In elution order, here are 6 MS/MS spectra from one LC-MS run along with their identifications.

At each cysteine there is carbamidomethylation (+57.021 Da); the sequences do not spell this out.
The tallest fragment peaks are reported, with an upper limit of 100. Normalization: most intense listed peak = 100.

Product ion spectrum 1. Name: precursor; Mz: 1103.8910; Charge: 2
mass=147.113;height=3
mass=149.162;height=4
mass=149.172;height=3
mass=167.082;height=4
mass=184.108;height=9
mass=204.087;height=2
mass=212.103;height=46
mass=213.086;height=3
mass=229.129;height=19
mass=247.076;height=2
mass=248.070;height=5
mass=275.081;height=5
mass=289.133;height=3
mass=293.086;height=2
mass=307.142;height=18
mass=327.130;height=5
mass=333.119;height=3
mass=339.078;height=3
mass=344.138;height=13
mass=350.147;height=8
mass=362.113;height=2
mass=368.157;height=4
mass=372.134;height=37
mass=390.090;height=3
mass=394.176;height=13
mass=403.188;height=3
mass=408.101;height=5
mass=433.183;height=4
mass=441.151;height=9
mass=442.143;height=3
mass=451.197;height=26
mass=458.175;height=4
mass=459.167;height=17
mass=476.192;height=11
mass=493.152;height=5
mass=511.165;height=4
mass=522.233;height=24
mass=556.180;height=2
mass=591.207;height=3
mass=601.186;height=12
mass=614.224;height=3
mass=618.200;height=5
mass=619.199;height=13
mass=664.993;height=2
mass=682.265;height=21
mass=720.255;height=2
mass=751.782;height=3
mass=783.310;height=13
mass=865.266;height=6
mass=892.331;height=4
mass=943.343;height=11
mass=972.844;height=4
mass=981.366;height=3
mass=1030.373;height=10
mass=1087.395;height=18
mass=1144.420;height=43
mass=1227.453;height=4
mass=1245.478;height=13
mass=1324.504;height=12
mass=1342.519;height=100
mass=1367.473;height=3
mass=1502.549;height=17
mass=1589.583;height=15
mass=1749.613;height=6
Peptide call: MDPNCSCPTGGSCTCAGSCK
Confidence: 99%
Interpreted peaks:
147.113 → y1+ +K
307.142 → y2+ +C
394.176 → y3+ +S
451.197 → y4+ +G
522.233 → y5+ +A
682.265 → y6+ +C
783.310 → y7+ +T
943.343 → y8+ +C
1030.373 → y9+ +S
1087.395 → y10+ +G
1144.420 → y11+ +G
1245.478 → y12+ +T
1342.519 → y13+ +P
1502.549 → y14+ +C
751.782 → y14++
1589.583 → y15+ +S
1749.613 → y16+ +C
247.076 → b2+ +MD
458.175 → b4+ +PN
618.200 → b5+ +C
865.266 → b7+ +SC
289.133 → y2-H2O+
433.183 → y4-H2O+
1227.453 → y12-H2O+
614.224 → y12-H2O++
1324.504 → y13-H2O+
184.108 → PN-CO internal
212.103 → PN internal
213.086 → DP internal
248.070 → CS internal
275.081 → NC internal
327.130 → DPN internal
362.113 → NCS internal
372.134 → PNC internal
390.090 → CSC-H2O internal
408.101 → CSC internal
459.167 → PNCS internal
493.152 → CTCA internal
619.199 → PNCSC internal

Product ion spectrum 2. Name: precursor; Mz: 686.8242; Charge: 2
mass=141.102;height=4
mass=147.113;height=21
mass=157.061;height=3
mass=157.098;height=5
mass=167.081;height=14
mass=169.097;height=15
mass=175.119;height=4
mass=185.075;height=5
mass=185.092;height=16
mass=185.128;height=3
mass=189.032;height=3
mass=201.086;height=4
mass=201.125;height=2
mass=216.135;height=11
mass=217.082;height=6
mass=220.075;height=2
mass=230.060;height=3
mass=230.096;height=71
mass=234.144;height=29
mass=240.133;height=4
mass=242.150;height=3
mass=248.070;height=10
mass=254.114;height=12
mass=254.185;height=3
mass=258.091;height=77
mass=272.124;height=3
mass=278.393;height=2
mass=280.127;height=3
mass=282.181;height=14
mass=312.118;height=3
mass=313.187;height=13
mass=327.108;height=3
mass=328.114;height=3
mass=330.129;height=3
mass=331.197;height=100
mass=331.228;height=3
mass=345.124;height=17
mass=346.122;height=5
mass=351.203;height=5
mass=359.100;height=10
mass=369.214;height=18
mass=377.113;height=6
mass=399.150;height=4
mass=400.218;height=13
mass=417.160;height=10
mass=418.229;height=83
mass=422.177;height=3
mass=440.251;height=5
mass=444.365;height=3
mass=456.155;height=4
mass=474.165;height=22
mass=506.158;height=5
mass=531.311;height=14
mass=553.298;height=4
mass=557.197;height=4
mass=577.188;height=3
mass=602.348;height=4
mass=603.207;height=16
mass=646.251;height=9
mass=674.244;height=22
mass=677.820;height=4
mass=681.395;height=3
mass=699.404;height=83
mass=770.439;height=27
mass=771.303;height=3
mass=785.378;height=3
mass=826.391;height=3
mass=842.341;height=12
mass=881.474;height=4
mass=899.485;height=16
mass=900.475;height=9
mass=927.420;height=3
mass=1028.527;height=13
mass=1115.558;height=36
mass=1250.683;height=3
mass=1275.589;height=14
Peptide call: PCSEEAPAISPSK
Confidence: 99%
Interpreted peaks:
147.113 → y1+ +K
234.144 → y2+ +S
331.197 → y3+ +P
418.229 → y4+ +S
531.311 → y5+ +I
602.348 → y6+ +A
699.404 → y7+ +P
770.439 → y8+ +A
899.485 → y9+ +E
1028.527 → y10+ +E
1115.558 → y11+ +S
1275.589 → y12+ +C
258.091 → b2+ +PC
345.124 → b3+ +S
474.165 → b4+ +E
603.207 → b5+ +E
674.244 → b6+ +A
771.303 → b7+ +P
842.341 → b8+ +A
216.135 → y2-H2O+
313.187 → y3-H2O+
400.218 → y4-H2O+
681.395 → y7-H2O+
881.474 → y9-H2O+
456.155 → b4-H2O+
230.096 → a2+
646.251 → a6+
677.820 → prec-H2O++
141.102 → AP-CO internal
157.098 → SP-CO internal
167.081 → SP-H2O internal
169.097 → AP internal
185.092 → SP internal
185.128 → AI internal
201.086 → EA internal
201.125 → IS internal
217.082 → SE internal
220.075 → CS-CO internal
230.060 → CS-H2O internal
240.133 → APA internal
248.070 → CS internal
254.114 → SPS-H2O internal
272.124 → SPS internal
282.181 → PAI internal
312.118 → EEA-H2O internal
328.114 → SEE-H2O internal
330.129 → EEA internal
346.122 → SEE internal
359.100 → CSE-H2O internal
369.214 → PAIS internal
377.113 → CSE internal
417.160 → SEEA internal
506.158 → CSEE internal
553.298 → PAISPS internal

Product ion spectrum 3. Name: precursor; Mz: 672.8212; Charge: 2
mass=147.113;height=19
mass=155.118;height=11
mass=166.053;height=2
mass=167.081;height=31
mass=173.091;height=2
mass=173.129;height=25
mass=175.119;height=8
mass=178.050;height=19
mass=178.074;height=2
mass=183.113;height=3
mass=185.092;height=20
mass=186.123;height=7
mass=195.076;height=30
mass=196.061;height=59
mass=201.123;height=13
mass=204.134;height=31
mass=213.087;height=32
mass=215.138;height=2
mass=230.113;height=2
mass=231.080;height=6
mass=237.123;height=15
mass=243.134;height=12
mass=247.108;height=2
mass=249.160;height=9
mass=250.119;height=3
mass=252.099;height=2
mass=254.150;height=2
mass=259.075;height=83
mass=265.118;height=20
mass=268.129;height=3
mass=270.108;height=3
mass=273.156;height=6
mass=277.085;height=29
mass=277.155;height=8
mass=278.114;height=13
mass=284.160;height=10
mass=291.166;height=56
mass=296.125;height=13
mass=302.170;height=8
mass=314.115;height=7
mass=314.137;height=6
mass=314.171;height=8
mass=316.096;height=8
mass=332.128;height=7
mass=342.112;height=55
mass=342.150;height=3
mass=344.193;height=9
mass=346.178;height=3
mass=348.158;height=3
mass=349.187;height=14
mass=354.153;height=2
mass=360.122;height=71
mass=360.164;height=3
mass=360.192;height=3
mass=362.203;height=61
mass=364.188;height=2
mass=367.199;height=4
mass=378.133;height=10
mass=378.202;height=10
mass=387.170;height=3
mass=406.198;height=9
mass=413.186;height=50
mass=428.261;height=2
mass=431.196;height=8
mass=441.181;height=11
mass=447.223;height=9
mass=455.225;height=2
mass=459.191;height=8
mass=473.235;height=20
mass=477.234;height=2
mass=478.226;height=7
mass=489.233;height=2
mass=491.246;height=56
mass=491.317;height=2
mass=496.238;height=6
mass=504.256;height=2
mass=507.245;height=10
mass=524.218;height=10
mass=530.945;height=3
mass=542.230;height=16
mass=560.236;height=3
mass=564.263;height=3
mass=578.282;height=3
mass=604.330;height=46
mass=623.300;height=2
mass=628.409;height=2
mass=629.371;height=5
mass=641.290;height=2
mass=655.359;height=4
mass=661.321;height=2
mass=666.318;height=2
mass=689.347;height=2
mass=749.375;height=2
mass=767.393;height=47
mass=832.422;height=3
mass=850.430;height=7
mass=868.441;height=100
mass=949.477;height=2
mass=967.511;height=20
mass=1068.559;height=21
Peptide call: EM[Oxidation]TVTYIEASGK
Confidence: 99%
Interpreted peaks:
147.113 → y1+ +K
204.134 → y2+ +G
291.166 → y3+ +S
362.203 → y4+ +A
491.246 → y5+ +E
604.330 → y6+ +I
767.393 → y7+ +Y
868.441 → y8+ +T
967.511 → y9+ +V
1068.559 → y10+ +T
277.085 → b2+ +EM[Oxidation]
378.133 → b3+ +T
186.123 → y2-H2O+
273.156 → y3-H2O+
344.193 → y4-H2O+
473.235 → y5-H2O+
850.430 → y8-H2O+
213.087 → b2-CH4SO+
259.075 → b2-H2O+
314.137 → b3-CH4SO+
360.122 → b3-H2O+
459.191 → b4-H2O+
560.236 → b5-H2O+
173.129 → TV-CO internal
183.113 → TV-H2O internal
201.123 → TV internal
215.138 → IE-CO internal
237.123 → TY-CO internal
243.134 → IE internal
247.108 → TY-H2O internal
249.160 → YI-CO internal
265.118 → TY internal
277.155 → YI internal
284.160 → TVT-H2O internal
302.170 → TVT internal
314.171 → IEA internal
346.178 → VTY-H2O internal
348.158 → M[Oxidation]TV internal
360.192 → TYI-H2O internal
364.188 → VTY internal
378.202 → TYI internal
406.198 → YIE internal
477.234 → YIEA internal
507.245 → TYIE internal

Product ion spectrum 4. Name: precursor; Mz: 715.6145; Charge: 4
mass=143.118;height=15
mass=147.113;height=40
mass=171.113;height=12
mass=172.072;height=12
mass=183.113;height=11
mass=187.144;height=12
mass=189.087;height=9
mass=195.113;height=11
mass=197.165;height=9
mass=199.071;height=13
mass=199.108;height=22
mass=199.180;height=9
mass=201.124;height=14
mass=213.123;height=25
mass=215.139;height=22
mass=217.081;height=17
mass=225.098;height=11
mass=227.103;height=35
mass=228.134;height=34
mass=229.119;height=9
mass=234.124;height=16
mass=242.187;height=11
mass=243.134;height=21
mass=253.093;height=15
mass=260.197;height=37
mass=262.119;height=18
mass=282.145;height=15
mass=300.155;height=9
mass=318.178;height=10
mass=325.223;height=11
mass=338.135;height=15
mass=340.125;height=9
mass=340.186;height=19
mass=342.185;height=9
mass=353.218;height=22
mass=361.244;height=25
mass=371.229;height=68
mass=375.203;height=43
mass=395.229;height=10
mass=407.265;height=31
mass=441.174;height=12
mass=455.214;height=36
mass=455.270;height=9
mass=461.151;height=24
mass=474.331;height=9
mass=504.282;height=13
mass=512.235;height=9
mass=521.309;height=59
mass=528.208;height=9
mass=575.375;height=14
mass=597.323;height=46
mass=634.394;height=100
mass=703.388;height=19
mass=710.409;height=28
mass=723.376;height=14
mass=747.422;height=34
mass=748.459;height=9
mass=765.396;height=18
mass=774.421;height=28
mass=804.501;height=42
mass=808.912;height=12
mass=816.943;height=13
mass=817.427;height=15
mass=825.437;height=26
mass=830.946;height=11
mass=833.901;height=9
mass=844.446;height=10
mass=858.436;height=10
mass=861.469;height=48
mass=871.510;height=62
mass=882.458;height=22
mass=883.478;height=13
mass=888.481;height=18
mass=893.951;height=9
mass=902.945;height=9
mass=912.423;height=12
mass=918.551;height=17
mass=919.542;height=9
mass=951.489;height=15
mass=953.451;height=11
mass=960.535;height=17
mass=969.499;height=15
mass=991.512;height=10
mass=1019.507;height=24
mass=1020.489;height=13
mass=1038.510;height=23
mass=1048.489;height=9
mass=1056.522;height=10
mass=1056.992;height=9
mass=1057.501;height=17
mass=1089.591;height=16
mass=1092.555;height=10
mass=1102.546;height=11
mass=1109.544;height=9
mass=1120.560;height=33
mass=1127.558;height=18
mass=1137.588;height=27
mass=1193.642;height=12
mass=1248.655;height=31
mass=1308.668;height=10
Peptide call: KIEPELDGSSAVTSHDSSTNGLINFIK
Confidence: 99%
Interpreted peaks:
147.113 → y1+ +K
260.197 → y2+ +I
407.265 → y3+ +F
521.309 → y4+ +N
634.394 → y5+ +I
804.501 → y7+ +GL
723.376 → y13++
242.187 → b2+ +KI
371.229 → b3+ +E
597.323 → b5+ +PE
710.409 → b6+ +L
825.437 → b7+ +D
882.458 → b8+ +G
1056.522 → b10+ +SS
1127.558 → b11+ +A
833.901 → b16++
1056.992 → b21++
504.282 → y4-NH3+
1089.591 → y10-NH3+
858.436 → y16-NH3++
893.951 → y17-NH3++
353.218 → b3-H2O+
1038.510 → b10-H2O+
1109.544 → b11-H2O+
912.423 → b18-NH3++
143.118 → AV-CO internal
171.113 → AV internal
172.072 → NG internal
183.113 → VT-H2O internal
189.087 → TS internal
199.108 → EP-CO internal
201.124 → VT internal
215.139 → IE-CO internal
225.098 → SH internal
227.103 → EP internal
228.134 → IN internal
229.119 → LD internal
234.124 → NF-CO internal
243.134 → IE internal
253.093 → HD internal
262.119 → NF internal
340.125 → SHD internal
340.186 → IEP internal
375.203 → INF internal
441.174 → TSHD internal
455.214 → PELD internal
512.235 → PELDG internal
1057.501 → b21++ isotope

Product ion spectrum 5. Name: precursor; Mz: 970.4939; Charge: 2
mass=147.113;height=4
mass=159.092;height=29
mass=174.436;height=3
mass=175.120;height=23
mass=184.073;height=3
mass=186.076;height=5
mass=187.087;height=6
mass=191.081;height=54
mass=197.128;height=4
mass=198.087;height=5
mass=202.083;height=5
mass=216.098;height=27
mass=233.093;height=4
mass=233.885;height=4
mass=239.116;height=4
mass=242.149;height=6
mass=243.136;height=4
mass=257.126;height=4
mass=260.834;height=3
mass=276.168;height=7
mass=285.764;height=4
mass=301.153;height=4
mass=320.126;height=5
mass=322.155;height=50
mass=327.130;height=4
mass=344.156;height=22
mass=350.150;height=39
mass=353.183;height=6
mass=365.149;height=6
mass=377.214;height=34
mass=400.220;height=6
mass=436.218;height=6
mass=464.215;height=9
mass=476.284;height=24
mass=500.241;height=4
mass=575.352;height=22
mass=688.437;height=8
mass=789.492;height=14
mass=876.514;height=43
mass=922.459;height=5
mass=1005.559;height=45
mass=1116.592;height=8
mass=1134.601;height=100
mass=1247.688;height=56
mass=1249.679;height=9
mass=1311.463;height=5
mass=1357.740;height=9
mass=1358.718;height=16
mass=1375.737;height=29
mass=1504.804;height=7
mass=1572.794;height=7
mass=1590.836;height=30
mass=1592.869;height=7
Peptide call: YWSQQIEESTIVVTTR
Confidence: 99%
Interpreted peaks:
175.120 → y1+ +R
276.168 → y2+ +T
377.214 → y3+ +T
476.284 → y4+ +V
575.352 → y5+ +V
688.437 → y6+ +I
876.514 → y8+ +ST
1005.559 → y9+ +E
1134.601 → y10+ +E
1247.688 → y11+ +I
1375.737 → y12+ +Q
1590.836 → y14+ +SQ
350.150 → b2+ +YW
1116.592 → y10-H2O+
1357.740 → y12-H2O+
1358.718 → y12-NH3+
322.155 → a2+
198.087 → SQ-H2O internal
216.098 → SQ internal
242.149 → QI internal
243.136 → IE internal
257.126 → QQ internal
344.156 → SQQ internal
159.092 → imm(W)

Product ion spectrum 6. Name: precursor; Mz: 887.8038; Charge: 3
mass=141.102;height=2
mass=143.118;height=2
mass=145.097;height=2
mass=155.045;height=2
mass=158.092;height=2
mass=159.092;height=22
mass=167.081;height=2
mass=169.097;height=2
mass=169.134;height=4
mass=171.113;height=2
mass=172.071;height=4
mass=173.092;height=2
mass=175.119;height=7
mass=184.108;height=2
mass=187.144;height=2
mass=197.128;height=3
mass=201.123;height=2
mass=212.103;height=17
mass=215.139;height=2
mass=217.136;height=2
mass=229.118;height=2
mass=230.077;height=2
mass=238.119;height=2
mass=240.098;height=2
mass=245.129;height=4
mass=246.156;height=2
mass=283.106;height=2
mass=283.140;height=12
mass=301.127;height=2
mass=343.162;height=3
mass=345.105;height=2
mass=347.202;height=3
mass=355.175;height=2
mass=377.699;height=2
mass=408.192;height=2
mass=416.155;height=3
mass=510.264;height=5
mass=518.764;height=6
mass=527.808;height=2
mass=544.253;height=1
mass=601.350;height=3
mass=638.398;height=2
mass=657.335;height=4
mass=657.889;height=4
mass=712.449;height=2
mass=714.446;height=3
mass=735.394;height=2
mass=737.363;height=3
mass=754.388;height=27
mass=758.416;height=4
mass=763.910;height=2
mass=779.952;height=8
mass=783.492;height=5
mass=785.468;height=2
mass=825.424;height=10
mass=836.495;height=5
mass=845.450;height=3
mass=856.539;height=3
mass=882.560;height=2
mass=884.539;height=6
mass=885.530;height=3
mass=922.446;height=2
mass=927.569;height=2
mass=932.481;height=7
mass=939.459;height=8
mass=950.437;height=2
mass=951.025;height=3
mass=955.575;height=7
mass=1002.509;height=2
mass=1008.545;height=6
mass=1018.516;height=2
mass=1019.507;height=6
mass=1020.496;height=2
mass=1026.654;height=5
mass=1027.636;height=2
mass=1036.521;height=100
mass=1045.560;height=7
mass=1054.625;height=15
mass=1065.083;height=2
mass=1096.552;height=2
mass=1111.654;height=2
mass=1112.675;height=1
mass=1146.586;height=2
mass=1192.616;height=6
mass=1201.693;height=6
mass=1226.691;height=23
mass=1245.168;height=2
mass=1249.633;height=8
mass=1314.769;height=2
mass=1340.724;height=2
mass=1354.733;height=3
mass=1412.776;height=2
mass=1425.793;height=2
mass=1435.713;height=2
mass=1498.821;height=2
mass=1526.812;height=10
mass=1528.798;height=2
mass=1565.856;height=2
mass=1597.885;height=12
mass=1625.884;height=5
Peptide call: ATPVLRFVAVGDWGGVPNAPFYTAR
Confidence: 99%
Interpreted peaks:
175.119 → y1+ +R
246.156 → y2+ +A
347.202 → y3+ +T
510.264 → y4+ +Y
657.335 → y5+ +F
754.388 → y6+ +P
377.699 → y6++
825.424 → y7+ +A
939.459 → y8+ +N
1036.521 → y9+ +P
518.764 → y9++
1192.616 → y11+ +GV
1249.633 → y12+ +G
1435.713 → y13+ +W
1245.168 → y23++
173.092 → b2+ +AT
638.398 → b6+
785.468 → b7+ +F
884.539 → b8+ +V
955.575 → b9+ +A
1111.654 → b11+ +VG
1226.691 → b12+ +D
1412.776 → b13+ +W
735.394 → b14++ +G
1526.812 → b15+ +G
763.910 → b15++
1625.884 → b16+ +V
158.092 → y1-NH3+
737.363 → y6-NH3+
922.446 → y8-NH3+
1018.516 → y9-H2O+
145.097 → a2+
856.539 → a8+
1498.821 → a15+
1597.885 → a16+
141.102 → AP-CO internal
143.118 → VA-CO internal
169.097 → AP internal
169.134 → PV-CO internal
171.113 → VA internal
184.108 → PN-CO internal
197.128 → PV internal
212.103 → PN internal
245.129 → PF internal
283.140 → PNA internal
301.127 → WGG internal
343.162 → AVGD internal
408.192 → PFY internal
416.155 → GDWG internal
712.449 → PVLRFV internal
159.092 → imm(W)

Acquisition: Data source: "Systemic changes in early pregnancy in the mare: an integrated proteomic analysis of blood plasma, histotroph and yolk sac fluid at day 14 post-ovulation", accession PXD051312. The sample material stems from Equus caballus. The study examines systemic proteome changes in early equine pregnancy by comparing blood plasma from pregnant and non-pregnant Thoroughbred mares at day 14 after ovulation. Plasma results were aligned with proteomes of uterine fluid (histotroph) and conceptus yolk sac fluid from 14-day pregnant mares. Proteins were cut into peptides with trypsin. Fragment ions were generated by HCD.